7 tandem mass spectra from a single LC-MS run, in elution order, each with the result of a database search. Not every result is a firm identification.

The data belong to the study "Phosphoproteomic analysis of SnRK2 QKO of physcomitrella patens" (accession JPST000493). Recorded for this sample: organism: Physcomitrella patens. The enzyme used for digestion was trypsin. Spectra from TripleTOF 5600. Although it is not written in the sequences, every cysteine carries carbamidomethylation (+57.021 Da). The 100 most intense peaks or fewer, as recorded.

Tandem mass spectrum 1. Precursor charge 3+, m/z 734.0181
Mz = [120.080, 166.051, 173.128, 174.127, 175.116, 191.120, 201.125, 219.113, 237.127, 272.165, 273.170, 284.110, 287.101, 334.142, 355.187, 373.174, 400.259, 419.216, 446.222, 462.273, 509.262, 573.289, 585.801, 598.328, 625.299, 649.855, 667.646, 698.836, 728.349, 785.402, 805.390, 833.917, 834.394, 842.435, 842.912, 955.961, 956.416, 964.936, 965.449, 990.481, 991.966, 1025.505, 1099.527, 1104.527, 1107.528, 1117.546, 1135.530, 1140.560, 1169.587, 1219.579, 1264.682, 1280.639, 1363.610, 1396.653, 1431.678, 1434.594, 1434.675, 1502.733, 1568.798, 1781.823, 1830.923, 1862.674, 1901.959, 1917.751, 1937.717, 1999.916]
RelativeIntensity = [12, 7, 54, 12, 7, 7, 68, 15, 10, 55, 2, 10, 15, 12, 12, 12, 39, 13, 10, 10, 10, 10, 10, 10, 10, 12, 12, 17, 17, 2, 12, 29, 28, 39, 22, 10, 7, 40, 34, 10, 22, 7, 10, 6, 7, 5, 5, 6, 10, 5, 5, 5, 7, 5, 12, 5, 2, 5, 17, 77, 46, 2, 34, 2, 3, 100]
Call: SLAFDGNVSSVVGDRES[Phospho]PRK (confidence 70%); alternatively SLAFDGNVS[Phospho]SVVGDRESPRK (confidence 10%); alternatively SLAFDGNVSS[Phospho]VVGDRESPRK (confidence 5%)
Labelled peaks (best match):
y12 1396.653
y12++ 698.836
y14++ 805.390
y15++ 833.917
y16 1781.823
y17++ 964.936
y18 1999.916
b2 201.125
b3 272.165
y5-H3PO4 598.328
y6-H2O 834.394
y12-H3PO4++ 649.855
y15-H3PO4 1568.798
y16-H3PO4++ 842.435
y17-H3PO4 1830.923
y17-H2O++ 955.961
y17-NH3++ 956.416
y18-H3PO4 1901.959
y18-NH3++ 991.966
a2 173.128
precursor-NH3+++ 728.349
internal AF-CO 191.120
internal AF 219.113
internal DGN 287.101
internal AFD 334.142
imm(F) 120.080
b3 isotope 273.170

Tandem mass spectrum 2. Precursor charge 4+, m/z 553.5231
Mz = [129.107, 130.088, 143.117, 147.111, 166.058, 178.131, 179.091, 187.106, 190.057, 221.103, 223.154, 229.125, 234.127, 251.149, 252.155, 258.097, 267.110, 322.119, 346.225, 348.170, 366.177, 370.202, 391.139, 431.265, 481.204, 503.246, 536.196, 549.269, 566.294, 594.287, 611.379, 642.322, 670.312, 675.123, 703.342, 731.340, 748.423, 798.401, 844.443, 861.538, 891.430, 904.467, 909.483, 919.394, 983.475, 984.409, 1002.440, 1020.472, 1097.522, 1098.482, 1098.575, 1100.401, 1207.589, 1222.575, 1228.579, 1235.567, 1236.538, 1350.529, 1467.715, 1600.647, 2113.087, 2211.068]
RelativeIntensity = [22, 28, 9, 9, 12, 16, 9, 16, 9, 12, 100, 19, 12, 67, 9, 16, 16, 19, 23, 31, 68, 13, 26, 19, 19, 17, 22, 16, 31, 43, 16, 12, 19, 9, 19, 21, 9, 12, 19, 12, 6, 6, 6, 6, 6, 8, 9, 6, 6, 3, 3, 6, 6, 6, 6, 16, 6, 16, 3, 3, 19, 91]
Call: HIDVEHLS[Phospho]SHDIHHLLTK (confidence 50%); alternatively HIDVEHLSS[Phospho]HDIHHLLTK (confidence 45%)
Labelled peaks (best match):
y1 147.111
y5 611.379
y7 861.538
y7++ 431.265
b2 251.149
b3 366.177
b5 594.287
b6 731.340
b7 844.443
b9 1098.482
b11 1350.529
y1-NH3 130.088
b3-H2O 348.170
a2 223.154
a5 566.294
precursor-NH3++++ 549.269
precursor 2211.068
internal EH 267.110
internal DVEH 481.204
b2 isotope 252.155

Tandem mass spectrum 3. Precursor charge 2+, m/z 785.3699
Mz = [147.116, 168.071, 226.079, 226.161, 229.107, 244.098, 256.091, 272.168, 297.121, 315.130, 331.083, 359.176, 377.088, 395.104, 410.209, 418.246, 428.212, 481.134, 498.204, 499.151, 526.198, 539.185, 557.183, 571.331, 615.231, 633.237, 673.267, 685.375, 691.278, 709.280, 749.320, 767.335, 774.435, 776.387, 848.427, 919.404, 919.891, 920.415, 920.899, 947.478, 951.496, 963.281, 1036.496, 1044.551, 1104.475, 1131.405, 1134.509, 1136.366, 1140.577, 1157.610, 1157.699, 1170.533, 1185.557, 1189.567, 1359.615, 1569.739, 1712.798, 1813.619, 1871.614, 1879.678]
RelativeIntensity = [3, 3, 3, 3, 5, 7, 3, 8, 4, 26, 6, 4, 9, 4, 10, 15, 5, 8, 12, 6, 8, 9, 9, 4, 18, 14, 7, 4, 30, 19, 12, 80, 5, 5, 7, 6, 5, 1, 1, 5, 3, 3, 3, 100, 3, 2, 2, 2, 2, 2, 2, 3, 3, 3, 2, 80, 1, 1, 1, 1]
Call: S[Phospho]SSAIPVYNLGEPR (confidence 55%); alternatively SSS[Phospho]AIPVYNLGEPR (confidence 30%); alternatively SS[Phospho]SAIPVYNLGEPR (confidence 10%)
Labelled peaks (best match):
y2 272.168
y5 571.331
y6 685.375
y7 848.427
y8 947.478
y9 1044.551
y10 1157.610
b5 526.198
b3-H3PO4 244.098
b4-H3PO4 315.130
b4-H2O 395.104
b5-H3PO4 428.212
precursor 1569.739

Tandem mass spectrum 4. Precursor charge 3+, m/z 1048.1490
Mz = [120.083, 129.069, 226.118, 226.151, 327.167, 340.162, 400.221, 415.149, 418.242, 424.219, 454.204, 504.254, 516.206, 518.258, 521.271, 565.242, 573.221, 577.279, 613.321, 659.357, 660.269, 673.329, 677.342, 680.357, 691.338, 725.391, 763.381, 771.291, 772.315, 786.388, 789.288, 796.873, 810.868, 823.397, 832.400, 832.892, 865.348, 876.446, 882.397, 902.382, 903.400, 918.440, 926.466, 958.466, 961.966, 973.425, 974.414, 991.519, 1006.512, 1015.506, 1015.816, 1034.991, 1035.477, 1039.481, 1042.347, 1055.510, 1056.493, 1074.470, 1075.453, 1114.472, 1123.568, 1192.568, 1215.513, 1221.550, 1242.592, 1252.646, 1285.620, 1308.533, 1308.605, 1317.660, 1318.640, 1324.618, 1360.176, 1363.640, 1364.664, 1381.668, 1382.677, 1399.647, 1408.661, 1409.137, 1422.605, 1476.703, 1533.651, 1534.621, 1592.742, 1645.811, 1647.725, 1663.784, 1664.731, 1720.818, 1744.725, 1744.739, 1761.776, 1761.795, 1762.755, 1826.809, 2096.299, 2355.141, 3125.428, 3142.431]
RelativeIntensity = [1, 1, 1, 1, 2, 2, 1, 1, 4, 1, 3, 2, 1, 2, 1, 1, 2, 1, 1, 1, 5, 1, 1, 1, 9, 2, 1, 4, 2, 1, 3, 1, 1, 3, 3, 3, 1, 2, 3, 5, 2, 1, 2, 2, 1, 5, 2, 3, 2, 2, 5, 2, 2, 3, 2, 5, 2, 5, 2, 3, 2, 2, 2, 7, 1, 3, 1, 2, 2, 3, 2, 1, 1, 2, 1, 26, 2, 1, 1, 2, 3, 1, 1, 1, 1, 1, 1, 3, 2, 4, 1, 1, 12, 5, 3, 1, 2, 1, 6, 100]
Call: TPQPPKLEDM[Oxidation]VEPNQNSFTALESGTS[Phospho]TK (confidence 45%); alternatively TPQPPKLEDM[Oxidation]VEPNQNSFTALESGT[Phospho]STK (confidence 25%); alternatively TPQPPKLEDM[Oxidation]VEPNQNSFTALESGTST[Phospho]K (confidence 25%)
Labelled peaks (best match):
y4 516.206
y5 573.221
y6 660.269
y7 789.288
y8 902.382
y9 973.425
y10 1074.470
y11 1221.550
y13 1422.605
y15 1664.731
y16 1761.776
y25++ 1408.661
b3 327.167
b4 424.219
b5 521.271
b9 1006.512
b10++ 577.279
b11 1252.646
b12 1381.668
b12++ 691.338
b14 1592.742
b14++ 796.873
b15 1720.818
b18++ 1034.991
b23++ 1285.620
b25++ 1364.664
y7-H2O 771.291
y11-H3PO4 1123.568
y13-H3PO4 1324.618
y14-NH3 1533.651
y16-H3PO4 1663.784
y16-NH3 1744.739
y16-H3PO4++ 832.400
y25-H2O++ 1399.647
b5-NH3 504.254
b12-H2O 1363.640
precursor-H3PO4+++ 1015.506
precursor 3142.431
internal PNQ 340.162
internal PNQN 454.204
internal PPKLED 680.357
imm(F) 120.083
b12 isotope 1382.677

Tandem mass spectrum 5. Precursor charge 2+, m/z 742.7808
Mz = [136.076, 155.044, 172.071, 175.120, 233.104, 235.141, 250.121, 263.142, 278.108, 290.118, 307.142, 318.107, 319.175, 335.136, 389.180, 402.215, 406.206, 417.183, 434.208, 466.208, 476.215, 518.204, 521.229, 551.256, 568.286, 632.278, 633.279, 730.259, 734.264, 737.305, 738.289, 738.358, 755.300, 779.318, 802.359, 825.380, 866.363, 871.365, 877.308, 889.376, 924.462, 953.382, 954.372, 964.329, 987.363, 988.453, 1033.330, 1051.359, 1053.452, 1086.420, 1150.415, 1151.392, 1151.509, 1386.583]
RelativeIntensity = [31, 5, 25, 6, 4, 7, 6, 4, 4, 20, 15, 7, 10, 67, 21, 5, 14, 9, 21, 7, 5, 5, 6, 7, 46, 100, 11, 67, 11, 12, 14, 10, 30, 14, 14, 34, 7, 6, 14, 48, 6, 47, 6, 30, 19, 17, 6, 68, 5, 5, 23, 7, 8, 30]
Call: GNYVSSM[Oxidation]PS[Phospho]M[Oxidation]GSR (confidence 95%)
Mods: oxidation on M7, phosphorylation on S9 and oxidation on M10 | Order not shown by the fragments: G1-N2, P8-S9, G11-S12
Labelled peaks:
y1 175.120
y3 319.175
y4 466.208
y6 730.259
y7 877.308
y8 964.329
y9 1051.359
y10 1150.415
b2 172.071
b3 335.136
b4 434.208
b5 521.229
b7 755.300
y6-H3PO4 632.278
y7-H3PO4 779.318
y8-H3PO4 866.363
y9-H3PO4 953.382
y9-CH4SO 987.363
y9-H2O 1033.330
b2-NH3 155.044
b3-NH3 318.107
b4-NH3 417.183
b7-H2O 737.305
b7-NH3 738.289
a3 307.142
a4 406.206
precursor-NH3++ 734.264
imm(Y) 136.076
y6-H3PO4 isotope 633.279

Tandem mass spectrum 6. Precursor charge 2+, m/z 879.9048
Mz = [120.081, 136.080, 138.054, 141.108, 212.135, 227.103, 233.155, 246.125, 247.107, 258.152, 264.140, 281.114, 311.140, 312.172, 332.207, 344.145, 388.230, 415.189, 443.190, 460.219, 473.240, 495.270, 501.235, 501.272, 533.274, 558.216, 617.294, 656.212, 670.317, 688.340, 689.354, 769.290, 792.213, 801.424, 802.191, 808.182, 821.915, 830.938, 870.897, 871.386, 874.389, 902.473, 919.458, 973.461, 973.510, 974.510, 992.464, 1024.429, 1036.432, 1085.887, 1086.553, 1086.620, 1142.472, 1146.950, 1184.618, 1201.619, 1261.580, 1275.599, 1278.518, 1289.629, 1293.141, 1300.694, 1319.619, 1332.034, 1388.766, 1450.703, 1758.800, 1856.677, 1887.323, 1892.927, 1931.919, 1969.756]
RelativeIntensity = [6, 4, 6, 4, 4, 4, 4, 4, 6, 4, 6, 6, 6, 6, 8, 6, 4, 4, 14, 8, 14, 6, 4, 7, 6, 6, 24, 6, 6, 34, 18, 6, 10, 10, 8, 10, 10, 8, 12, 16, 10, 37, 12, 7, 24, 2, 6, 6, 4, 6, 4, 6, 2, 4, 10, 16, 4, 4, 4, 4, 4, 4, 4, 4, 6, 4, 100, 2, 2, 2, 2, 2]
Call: QYS[Phospho]VDLATIAGSGPSGR (confidence 90%); alternatively QY[Phospho]SVDLATIAGSGPSGR (confidence 5%)
Mods: phosphorylation on S3 | Order not shown by the fragments: Q1-S3, D5-L6, A10-R17
Labelled peaks (best match):
y8 688.340
y9 801.424
y10 902.473
y11 973.510
y13 1201.619
y14 1300.694
b4-H3PO4 460.219
b6-NH3 769.290
precursor-H2O++ 870.897
precursor-NH3++ 871.386
y11 isotope 974.510

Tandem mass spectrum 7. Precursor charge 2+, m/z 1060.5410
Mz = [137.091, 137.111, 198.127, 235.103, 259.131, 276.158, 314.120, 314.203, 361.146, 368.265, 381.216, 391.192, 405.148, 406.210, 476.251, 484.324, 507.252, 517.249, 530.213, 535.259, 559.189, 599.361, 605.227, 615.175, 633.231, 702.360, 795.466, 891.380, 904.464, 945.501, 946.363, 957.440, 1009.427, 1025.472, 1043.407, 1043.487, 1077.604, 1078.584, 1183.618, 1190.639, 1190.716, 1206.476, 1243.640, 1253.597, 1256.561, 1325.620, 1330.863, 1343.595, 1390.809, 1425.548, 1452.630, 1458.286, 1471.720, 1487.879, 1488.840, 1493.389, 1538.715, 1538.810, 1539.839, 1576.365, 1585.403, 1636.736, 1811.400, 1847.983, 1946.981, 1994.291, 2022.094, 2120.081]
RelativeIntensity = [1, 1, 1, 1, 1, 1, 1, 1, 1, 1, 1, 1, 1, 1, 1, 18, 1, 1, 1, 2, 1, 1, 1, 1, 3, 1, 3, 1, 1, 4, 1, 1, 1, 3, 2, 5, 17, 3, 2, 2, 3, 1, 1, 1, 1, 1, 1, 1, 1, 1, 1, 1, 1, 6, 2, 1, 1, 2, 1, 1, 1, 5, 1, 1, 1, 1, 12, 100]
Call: [Gln->pyro-Glu]-QPS[Phospho]KEPSLIPGGAPVDPLVR (confidence 90%)
Mods: cyclisation to pyroglutamate on the N-terminus and phosphorylation on S3 | Order not shown by the fragments: Q1-E5, S7-I9, P10-A13, P14-V15, P17-R20
Labelled peaks:
y4 484.324
y5 599.361
y7 795.466
y11 1077.604
y14 1390.809
y15 1487.879
b5 633.231
b9 1043.487
b13 1325.620
b16 1636.736
b4-H3PO4 406.210
b5-H3PO4 535.259
b9-H3PO4 945.501
b9-H2O 1025.472
b16-H3PO4 1538.810
b19-H3PO4 1847.983
precursor 2120.081